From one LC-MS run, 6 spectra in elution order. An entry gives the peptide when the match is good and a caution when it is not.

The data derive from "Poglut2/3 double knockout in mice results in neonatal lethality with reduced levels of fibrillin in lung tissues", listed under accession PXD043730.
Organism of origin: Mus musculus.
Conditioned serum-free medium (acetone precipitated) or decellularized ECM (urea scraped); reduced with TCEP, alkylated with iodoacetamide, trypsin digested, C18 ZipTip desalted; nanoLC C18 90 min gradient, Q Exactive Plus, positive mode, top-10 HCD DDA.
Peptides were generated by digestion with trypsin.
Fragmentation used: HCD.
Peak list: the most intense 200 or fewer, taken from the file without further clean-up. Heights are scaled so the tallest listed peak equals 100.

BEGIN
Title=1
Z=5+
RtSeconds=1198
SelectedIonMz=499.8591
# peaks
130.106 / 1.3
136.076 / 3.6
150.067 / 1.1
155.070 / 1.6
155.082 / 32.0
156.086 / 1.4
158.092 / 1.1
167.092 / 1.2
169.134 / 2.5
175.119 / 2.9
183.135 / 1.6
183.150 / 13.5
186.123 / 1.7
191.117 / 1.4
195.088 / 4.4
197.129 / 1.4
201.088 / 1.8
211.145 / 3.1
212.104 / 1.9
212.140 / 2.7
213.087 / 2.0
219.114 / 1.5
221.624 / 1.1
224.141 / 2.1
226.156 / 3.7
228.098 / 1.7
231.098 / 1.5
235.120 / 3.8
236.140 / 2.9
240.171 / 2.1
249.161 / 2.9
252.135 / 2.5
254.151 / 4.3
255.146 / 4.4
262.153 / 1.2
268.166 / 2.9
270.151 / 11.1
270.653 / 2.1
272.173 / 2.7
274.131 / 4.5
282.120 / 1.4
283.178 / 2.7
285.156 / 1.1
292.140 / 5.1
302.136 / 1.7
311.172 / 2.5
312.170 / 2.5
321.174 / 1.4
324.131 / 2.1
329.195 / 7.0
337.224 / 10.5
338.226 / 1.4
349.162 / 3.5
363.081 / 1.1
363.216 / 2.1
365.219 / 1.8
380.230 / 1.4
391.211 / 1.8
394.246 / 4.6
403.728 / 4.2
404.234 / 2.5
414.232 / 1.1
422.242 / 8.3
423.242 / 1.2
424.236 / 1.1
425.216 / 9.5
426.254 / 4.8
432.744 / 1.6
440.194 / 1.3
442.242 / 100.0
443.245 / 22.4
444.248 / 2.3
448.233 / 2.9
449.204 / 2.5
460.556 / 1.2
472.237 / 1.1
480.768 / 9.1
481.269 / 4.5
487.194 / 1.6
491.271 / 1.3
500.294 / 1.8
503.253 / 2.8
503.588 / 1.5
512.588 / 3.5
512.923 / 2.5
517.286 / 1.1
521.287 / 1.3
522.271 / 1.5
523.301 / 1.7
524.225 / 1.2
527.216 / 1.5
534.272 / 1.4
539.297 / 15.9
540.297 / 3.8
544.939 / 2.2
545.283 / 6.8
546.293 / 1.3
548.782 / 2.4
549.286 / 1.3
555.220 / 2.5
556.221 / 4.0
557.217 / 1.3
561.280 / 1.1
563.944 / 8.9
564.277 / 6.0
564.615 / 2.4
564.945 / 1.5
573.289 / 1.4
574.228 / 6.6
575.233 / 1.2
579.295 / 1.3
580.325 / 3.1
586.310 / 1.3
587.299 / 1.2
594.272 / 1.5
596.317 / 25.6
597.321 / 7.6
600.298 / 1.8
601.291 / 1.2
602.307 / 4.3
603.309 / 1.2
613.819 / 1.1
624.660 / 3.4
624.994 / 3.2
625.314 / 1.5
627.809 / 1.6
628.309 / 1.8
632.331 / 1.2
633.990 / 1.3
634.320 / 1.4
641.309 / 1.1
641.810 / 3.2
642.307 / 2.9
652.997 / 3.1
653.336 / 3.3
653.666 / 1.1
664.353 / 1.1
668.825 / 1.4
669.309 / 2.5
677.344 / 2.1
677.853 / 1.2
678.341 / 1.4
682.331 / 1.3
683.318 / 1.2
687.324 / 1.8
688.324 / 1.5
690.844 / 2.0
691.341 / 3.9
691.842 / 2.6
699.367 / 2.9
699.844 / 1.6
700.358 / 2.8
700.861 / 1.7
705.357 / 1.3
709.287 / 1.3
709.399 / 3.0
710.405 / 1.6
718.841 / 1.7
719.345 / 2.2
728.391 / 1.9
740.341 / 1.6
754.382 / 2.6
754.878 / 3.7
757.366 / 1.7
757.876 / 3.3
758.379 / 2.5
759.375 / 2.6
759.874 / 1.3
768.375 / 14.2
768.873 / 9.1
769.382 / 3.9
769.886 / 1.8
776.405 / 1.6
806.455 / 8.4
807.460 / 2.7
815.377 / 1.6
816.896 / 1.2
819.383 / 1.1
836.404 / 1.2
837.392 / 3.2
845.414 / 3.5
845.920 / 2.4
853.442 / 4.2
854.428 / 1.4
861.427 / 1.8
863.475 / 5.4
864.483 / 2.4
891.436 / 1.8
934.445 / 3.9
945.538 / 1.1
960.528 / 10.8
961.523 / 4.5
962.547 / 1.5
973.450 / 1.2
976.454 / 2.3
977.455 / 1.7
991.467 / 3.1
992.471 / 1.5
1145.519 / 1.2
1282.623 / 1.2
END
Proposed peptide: GPVGPHGPPGKDGTSGHPGPIGPP[+15.9949]GPR
Match probability: 75%
Annotated peaks: b2 (155.082), b2 isotope (156.086), y1-NH3 (158.092), internal HG-CO (167.092), internal PV-CO (169.134), y1 (175.119), internal PI-CO (183.150), internal GK (186.123), internal HG (195.088), internal PV (197.129), internal PI (211.145), y4++ (221.624), a3 (226.156), internal PH (235.120), b3-H2O (236.140), internal GPP (252.135), b3 (254.151), y2-NH3 (255.146), internal GPI (268.166), y5++ (270.151), y5++ isotope (270.653), y2 (272.173), internal SGH (282.120), a4 (283.178), internal GPH (292.140), b4 (311.172), y3-NH3 (312.170), y3 (329.195), internal GPHG (349.162), internal PGPI (365.219), internal PPGK (380.230), internal VGPH (391.211), y8++ (403.728), y8++ isotope (404.234), internal PGPIG (422.242), internal PGPIG isotope (423.242), y4-NH3 (425.216), y4 (442.242), y4 isotope (443.245), y4 2nd isotope (444.248), y14+++ (448.233), y10++ (480.768), y10++ isotope (481.269), b11++ (491.271), b17+++ (512.588), b17+++ isotope (512.923), a6 (517.286), y5-NH3 (522.271), y5 (539.297), y5 isotope (540.297), b18+++ (544.939), b6 (545.283), b12++ (548.782), b12++ isotope (549.286), b19+++ (563.944), b19+++ isotope (564.277), b19+++ 2nd isotope (564.615), b19+++ 3rd isotope (564.945), y6-NH3 (579.295), y6 (596.317), y6 isotope (597.321), b7 (602.307), b7 isotope (603.309), b21+++ (633.990), b21+++ isotope (634.320), b22+++ (652.997), b22+++ isotope (653.336), b22+++ 2nd isotope (653.666), b16-H2O++ (690.844), b8 (699.367), b16++ (699.844), y15++ (700.358), y15++ isotope (700.861), y7 (709.399), y7 isotope (710.405), y16++ (757.876), y16++ isotope (758.379), b17-H2O++ (759.375), b17-H2O++ isotope (759.874), b17++ (768.375), b17++ isotope (768.873), b17++ 2nd isotope (769.382), b17++ 3rd isotope (769.886), y8 (806.455), y8 isotope (807.460), b18++ (816.896), b19-H2O++ (836.404), b19++ (845.414), b19++ isotope (845.920), b10 (853.442), y9 (863.475), y9 isotope (864.483), y10 (960.528)

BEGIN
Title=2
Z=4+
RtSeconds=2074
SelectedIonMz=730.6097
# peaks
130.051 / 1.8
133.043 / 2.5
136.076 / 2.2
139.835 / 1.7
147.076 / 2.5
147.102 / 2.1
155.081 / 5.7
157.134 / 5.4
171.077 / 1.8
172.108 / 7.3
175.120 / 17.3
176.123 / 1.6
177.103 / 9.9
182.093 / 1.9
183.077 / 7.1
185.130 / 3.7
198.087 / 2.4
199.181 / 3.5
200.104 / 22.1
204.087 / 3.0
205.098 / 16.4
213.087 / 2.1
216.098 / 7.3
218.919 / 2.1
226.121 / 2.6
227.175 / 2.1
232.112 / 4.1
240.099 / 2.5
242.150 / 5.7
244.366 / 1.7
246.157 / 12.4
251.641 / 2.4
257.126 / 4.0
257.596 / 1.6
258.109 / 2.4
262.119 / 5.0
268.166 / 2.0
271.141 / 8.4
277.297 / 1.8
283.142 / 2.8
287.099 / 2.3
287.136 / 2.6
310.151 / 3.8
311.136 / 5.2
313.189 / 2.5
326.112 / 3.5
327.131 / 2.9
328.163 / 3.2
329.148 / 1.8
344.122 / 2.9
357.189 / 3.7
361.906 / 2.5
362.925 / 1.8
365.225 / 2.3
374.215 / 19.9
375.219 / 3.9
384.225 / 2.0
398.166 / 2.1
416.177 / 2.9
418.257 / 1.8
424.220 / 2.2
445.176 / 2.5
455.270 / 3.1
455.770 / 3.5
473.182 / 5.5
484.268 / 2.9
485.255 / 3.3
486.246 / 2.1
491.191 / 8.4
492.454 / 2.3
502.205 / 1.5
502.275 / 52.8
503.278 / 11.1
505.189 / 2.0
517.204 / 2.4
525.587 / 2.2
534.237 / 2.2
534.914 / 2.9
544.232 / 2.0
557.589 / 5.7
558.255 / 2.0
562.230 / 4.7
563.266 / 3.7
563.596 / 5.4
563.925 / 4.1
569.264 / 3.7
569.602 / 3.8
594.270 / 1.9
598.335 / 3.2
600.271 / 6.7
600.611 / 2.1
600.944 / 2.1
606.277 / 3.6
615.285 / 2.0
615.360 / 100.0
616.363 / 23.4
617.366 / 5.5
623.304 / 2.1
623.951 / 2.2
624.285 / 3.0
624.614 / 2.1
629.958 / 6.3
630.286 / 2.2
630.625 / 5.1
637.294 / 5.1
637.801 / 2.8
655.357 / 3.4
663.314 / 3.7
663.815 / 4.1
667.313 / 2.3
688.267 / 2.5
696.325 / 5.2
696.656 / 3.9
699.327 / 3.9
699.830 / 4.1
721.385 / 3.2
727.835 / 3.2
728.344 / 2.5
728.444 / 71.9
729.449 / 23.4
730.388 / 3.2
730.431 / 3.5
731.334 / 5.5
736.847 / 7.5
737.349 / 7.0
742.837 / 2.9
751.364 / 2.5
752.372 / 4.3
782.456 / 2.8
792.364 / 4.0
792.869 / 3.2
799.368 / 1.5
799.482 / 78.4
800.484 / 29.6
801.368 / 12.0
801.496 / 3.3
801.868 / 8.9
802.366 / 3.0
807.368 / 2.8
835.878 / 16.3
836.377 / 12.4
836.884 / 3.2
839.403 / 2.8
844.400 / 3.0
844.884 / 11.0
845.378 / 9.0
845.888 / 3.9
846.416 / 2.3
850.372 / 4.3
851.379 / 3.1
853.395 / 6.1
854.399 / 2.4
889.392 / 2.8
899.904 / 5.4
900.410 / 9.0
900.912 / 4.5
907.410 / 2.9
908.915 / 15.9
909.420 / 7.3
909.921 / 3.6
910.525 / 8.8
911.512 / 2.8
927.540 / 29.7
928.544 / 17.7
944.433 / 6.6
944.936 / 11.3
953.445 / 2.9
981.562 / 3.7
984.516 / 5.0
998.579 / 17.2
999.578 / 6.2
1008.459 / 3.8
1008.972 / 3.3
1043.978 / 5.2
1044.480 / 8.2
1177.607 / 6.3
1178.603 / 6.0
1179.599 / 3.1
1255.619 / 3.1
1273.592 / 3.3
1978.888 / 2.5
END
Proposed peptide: none found

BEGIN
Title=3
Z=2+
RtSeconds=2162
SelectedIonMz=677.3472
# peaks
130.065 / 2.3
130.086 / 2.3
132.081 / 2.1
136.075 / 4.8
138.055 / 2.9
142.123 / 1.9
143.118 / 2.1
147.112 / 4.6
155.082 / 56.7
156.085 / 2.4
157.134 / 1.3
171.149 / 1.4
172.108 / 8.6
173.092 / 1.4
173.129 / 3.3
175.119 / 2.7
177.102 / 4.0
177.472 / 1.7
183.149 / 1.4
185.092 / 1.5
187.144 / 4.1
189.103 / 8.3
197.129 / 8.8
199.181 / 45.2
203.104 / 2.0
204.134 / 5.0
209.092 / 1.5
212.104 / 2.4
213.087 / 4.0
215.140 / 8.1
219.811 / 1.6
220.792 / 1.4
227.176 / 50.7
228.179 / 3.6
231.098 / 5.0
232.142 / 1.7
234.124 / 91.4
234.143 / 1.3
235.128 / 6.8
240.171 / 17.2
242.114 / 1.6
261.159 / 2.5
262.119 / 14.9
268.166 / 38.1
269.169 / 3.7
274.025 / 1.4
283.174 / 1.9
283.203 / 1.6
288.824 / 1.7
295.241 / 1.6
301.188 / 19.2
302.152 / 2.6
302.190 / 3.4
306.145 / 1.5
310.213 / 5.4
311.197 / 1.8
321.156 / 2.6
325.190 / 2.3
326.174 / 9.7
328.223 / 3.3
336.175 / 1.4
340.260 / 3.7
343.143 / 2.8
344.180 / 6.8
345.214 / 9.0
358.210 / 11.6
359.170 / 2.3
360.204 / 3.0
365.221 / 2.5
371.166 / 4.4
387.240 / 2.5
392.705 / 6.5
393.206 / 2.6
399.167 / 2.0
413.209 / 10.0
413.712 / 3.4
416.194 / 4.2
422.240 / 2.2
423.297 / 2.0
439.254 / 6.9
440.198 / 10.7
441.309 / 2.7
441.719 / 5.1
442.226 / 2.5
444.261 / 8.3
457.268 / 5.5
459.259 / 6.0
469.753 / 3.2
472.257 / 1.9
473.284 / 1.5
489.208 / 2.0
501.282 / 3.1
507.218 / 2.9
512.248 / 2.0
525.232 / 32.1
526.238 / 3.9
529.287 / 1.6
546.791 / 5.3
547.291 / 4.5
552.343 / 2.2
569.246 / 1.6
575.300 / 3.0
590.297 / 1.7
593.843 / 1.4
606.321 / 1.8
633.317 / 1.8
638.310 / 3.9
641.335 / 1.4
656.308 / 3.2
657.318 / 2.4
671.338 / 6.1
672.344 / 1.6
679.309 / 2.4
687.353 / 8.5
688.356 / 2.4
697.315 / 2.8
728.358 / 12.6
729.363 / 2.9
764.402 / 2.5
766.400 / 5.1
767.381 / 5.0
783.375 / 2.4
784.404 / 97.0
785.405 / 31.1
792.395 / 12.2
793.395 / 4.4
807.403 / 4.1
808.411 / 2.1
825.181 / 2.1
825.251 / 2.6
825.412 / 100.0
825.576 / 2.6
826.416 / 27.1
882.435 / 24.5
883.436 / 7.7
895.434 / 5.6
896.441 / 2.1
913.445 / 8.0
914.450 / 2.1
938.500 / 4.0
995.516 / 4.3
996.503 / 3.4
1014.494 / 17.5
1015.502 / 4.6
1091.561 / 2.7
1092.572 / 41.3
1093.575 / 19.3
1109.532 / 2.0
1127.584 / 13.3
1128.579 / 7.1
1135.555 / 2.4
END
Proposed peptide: [+57.0215]-GFPGLPGPSGEPGK
Match probability: 55%
Annotated peaks: y1-NH3 (130.086), y1 (147.112), y2 (204.134), a2 (234.124), a2 isotope (235.128), internal GPS (242.114), b2 (262.119), internal PGL (268.166), internal PGL isotope (269.169), y3 (301.188), internal FPG (302.152), y3 isotope (302.190), internal GLPG (325.190), y7++ (336.175), b3 (359.170), internal PGLP (365.221), y9++ (413.209), y9++ isotope (413.712), b4 (416.194), internal PGLPG (422.240), y10++ (469.753), internal PGPSGE (525.232), internal PGPSGE isotope (526.238), y12++ (546.791), y12++ isotope (547.291), y7 (671.338), y7 isotope (672.344), y8 (728.358), y8 isotope (729.363), y9-H2O (807.403), y9-H2O isotope (808.411), y9 (825.412), y9 isotope (826.416), y10 (938.500), y11 (995.516), y12 (1092.572), y12 isotope (1093.575)

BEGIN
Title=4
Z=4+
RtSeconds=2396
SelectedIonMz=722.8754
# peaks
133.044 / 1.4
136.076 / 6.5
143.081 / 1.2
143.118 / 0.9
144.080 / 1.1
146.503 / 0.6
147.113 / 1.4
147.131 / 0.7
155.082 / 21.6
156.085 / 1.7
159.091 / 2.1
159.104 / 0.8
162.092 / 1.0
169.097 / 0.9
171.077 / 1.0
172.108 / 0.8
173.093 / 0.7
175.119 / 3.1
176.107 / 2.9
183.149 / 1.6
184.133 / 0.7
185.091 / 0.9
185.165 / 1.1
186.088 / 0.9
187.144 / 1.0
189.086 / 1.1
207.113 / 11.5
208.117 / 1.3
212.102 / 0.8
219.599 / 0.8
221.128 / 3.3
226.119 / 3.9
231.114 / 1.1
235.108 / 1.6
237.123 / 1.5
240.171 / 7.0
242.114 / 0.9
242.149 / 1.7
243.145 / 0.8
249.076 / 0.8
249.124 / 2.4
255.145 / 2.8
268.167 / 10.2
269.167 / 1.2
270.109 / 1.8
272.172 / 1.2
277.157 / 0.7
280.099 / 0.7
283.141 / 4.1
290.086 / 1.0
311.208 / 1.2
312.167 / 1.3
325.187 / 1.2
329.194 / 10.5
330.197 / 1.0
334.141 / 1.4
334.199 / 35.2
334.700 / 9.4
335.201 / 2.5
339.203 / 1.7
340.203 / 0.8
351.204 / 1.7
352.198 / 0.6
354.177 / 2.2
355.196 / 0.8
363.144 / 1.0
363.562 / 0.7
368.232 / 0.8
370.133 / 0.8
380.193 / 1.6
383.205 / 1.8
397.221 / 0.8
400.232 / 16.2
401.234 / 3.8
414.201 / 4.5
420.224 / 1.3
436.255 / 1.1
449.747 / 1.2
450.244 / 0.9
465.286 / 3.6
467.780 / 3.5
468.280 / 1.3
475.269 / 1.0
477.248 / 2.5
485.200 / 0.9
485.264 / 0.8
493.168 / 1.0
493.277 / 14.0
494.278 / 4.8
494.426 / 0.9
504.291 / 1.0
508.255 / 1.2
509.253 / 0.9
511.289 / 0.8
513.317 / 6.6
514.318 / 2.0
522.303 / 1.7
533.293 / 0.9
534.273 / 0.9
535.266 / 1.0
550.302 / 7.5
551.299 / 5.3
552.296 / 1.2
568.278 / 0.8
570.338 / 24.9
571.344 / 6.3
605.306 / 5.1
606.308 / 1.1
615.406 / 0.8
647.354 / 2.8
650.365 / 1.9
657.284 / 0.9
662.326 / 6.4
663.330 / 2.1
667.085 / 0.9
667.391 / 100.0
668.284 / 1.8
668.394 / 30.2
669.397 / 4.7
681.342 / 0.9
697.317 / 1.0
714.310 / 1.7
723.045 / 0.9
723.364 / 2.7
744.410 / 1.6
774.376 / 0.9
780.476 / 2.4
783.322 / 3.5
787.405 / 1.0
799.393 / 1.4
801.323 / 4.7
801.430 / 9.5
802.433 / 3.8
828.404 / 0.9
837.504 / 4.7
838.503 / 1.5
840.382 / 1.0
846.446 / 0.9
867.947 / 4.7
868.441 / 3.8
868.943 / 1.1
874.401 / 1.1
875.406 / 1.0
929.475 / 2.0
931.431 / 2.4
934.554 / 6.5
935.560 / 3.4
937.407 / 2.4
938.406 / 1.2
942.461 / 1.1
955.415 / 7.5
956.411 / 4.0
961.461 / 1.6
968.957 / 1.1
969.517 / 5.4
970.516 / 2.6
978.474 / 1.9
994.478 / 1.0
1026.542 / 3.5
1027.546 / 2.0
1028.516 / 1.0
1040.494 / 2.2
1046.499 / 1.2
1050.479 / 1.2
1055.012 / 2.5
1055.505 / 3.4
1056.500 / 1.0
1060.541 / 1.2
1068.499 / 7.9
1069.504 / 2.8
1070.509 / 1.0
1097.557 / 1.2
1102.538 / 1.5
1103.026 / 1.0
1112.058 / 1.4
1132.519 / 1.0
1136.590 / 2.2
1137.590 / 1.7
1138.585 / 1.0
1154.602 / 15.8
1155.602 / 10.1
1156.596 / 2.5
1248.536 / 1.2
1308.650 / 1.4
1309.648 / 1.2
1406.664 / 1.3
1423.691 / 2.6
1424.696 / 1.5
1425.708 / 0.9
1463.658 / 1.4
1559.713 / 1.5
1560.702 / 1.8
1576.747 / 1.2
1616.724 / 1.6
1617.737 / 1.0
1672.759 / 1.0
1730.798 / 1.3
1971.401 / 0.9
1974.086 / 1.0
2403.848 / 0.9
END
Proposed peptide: unassigned

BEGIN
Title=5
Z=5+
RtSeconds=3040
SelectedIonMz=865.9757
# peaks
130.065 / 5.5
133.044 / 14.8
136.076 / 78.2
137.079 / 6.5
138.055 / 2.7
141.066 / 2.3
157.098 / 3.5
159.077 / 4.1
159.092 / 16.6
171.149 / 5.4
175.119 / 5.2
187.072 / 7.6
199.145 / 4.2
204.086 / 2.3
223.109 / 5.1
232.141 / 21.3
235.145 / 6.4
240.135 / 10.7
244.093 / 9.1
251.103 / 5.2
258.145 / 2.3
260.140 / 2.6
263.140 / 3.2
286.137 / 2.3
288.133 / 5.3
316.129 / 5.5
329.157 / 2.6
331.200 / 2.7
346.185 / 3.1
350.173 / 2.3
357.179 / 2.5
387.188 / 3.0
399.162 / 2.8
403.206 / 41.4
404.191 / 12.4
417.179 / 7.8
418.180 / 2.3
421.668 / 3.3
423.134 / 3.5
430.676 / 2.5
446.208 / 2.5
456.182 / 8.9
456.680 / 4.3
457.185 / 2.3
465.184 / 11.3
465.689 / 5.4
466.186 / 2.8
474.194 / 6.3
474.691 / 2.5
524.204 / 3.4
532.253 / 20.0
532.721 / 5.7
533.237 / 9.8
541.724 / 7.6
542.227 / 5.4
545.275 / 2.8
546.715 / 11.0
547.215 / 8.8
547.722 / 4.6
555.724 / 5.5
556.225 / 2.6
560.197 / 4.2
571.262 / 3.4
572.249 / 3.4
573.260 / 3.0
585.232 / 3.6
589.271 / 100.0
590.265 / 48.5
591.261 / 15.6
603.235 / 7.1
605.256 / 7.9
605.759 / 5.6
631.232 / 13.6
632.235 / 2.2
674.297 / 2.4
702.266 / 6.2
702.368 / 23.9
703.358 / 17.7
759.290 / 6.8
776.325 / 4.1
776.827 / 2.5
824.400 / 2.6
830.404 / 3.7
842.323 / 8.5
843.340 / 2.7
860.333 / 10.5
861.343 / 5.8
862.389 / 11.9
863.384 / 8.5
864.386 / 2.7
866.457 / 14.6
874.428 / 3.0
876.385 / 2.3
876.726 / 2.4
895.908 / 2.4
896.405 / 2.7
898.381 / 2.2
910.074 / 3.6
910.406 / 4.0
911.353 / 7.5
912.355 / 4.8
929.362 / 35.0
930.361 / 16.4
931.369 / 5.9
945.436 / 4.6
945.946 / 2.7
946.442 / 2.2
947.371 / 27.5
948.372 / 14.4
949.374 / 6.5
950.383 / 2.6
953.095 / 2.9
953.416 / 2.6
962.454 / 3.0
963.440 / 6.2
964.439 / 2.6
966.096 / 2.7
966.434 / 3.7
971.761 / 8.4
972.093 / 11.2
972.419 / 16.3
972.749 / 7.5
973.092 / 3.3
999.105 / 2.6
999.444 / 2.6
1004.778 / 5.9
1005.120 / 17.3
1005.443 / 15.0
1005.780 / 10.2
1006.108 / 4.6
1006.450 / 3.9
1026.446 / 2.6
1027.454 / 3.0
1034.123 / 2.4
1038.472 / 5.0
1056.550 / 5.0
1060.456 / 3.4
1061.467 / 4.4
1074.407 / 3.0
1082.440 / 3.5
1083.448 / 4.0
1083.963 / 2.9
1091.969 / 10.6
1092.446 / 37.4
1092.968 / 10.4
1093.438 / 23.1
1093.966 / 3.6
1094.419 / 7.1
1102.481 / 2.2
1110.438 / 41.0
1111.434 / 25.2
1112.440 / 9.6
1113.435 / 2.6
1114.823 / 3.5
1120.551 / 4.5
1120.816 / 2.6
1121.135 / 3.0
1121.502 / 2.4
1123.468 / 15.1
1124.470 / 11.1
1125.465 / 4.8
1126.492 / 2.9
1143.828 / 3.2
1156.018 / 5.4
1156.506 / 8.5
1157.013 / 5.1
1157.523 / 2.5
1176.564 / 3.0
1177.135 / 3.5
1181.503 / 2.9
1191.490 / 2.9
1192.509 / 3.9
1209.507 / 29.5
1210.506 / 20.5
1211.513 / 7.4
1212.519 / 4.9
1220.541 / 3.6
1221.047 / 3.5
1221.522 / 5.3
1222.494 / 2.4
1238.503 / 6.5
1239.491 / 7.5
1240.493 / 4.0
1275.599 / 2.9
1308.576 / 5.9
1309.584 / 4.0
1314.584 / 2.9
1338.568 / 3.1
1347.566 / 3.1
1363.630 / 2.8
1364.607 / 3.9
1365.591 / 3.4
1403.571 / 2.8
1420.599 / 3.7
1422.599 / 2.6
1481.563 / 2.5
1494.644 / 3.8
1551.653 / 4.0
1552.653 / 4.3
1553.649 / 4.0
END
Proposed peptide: no reliable match

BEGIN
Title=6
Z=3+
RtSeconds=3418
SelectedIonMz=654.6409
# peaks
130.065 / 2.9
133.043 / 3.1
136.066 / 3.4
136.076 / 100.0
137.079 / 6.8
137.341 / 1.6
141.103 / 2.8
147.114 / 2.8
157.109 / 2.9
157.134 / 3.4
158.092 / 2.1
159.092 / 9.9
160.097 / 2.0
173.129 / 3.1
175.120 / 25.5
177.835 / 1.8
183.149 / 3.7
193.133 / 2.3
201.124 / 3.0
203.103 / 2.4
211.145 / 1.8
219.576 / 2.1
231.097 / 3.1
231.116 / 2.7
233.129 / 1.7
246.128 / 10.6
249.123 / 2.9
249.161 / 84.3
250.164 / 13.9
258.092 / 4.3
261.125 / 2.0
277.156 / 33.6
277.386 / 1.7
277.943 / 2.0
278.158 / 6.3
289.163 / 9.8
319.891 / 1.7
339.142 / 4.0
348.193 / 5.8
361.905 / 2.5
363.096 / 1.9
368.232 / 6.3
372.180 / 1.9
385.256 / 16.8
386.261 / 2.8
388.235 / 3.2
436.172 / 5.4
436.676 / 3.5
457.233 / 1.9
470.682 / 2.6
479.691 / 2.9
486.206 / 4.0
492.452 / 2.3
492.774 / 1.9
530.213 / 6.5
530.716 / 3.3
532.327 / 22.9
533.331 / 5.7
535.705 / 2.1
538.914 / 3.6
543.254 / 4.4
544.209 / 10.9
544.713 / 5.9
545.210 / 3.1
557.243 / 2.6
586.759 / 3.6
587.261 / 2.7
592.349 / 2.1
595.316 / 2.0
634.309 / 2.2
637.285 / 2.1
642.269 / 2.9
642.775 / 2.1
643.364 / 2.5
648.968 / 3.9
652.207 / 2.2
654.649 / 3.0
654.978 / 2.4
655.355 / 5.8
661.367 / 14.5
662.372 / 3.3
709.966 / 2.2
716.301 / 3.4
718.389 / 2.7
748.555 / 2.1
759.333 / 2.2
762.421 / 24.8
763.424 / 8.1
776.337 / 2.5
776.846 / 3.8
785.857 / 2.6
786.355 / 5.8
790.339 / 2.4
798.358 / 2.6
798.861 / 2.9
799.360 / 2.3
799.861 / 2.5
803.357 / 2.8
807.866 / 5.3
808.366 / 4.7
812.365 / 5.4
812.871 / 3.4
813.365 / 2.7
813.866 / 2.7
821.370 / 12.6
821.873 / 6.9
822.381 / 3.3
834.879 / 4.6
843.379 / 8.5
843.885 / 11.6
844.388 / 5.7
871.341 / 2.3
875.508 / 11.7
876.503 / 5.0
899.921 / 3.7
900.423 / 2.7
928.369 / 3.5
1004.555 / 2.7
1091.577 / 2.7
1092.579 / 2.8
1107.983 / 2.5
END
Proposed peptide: YIAPC[+57.0215]LDSELTEFPLR and a calcium ion in place of two protons (+37.947 Da), position not fixed by the fragments
Match probability: 90%
Annotated peaks: Imm-C(cam) (133.043), Imm-Y (136.076), Imm-Y isotope (137.079), y1-H2O (157.109), y1-NH3 (158.092), y1 (175.120), internal PL-CO (183.149), y3++ (193.133), internal TE-CO (203.103), internal PL (211.145), internal TE (231.097), a2 (249.161), a2 isotope (250.164), internal PC[+57.0215] (258.092), b2 (277.156), b2 isotope (278.158), b3 (348.193), y3-NH3 (368.232), y3 (385.256), y3 isotope (386.261), y4 (532.327), y4 isotope (533.331), y13+++ (538.914), y5-H2O (643.364), precursor-NH3+++ (648.968), y5 (661.367), y5 isotope (662.372), y12++ (759.333), y6 (762.421), y6 isotope (763.424), y13-H2O++ (798.861), y13-H2O++ isotope (799.360), y13-H2O++ 2nd isotope (799.861), y13++ (807.866), y13++ isotope (808.366), y14-NH3++ (834.879), y14++ (843.379), y14++ isotope (843.885), y14++ 2nd isotope (844.388), b7 (871.341), y7 (875.508), y15++ (899.921), y15++ isotope (900.423), y8 (1004.555), y9 (1091.577), y9 isotope (1092.579)